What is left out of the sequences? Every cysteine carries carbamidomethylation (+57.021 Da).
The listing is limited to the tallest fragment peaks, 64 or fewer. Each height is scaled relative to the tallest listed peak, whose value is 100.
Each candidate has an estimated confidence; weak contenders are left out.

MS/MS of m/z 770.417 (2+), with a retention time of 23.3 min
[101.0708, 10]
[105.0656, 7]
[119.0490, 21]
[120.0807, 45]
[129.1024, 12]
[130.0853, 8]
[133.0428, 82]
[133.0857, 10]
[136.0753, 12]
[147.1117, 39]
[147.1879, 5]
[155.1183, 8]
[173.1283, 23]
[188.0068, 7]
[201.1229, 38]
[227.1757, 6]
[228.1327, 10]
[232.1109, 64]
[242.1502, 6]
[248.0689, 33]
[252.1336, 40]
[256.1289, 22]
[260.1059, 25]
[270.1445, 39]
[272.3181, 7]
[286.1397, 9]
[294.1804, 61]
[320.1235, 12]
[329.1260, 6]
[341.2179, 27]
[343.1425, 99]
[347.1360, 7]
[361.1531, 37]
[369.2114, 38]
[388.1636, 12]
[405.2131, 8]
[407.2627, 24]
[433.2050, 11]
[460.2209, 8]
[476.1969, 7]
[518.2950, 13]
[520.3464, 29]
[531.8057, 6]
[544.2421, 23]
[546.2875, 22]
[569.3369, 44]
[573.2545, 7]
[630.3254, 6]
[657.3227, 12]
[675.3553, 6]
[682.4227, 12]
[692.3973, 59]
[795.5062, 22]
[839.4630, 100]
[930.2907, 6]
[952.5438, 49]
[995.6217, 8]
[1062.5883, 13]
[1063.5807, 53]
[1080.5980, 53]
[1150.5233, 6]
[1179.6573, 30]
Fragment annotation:
147.1117,y1 +K
294.1804,y2 +F
407.2627,y3 +L
520.3464,y4 +L
692.3973,y6 +GD
839.4630,y7 +F
952.5438,y8 +L
1080.5980,y9 +Q
1179.6573,y10 +V
201.1229,b2 +LS
361.1531,b3 +C
460.2209,b4 +V
129.1024,y1-H2O
130.0853,y1-NH3
1062.5883,y9-H2O
1063.5807,y9-NH3
531.8057,y9-H2O 2+
343.1425,b3-H2O
173.1283,a2
227.1757,int(LL)
228.1327,int(VQ)
232.1109,int(CV-CO)
242.1502,int(QL)
248.0689,int(SC)
260.1059,int(CV)
286.1397,int(GDL)
320.1235,int(FGD)
329.1260,int(SCV-H2O)
341.2179,int(VQL)
347.1360,int(SCV)
388.1636,int(CVQ)
433.2050,int(LFGD)
101.0708,imm Q
120.0807,imm F
133.0428,imm C(cam)
Candidate: LSCVQLFGDLLFK
Estimated confidence: firm
Lower-ranked matches: none found
PTMs: only the fixed ones
Theoretical neutral mass: 1538.8167 Da
Matched intensity: 73%
Protein match: eIF-2-alpha kinase activator GCN1 (gcn1, Q54WR2)
Position in protein: 1830-1842
Protein's organism: Dictyostelium discoideum
Probably mixed in: LFNQLTNEDLQSIILPPLSR (3+), giving y5 569.3369, y6 682.4227, y7 795.5062, y9 995.6217

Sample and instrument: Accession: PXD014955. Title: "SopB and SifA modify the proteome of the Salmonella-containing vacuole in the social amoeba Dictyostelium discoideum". Species in the dataset: Dictyostelium discoideum and Salmonella enterica subsp. enterica serovar Typhimurium str. 14028S. The study asks how the Salmonella Typhimurium effectors SopB and SifA remodel the Salmonella-containing vacuole in the amoeba Dictyostelium discoideum. Fractions enriched in the vacuoles were isolated from amoebae infected with wild-type, sopB or sifA bacteria and analysed by gel-fractionated shotgun proteomics. The sample: fraction: gel slice 2. The protease used was trypsin. Instrument = Q Exactive; fragmentation = HCD.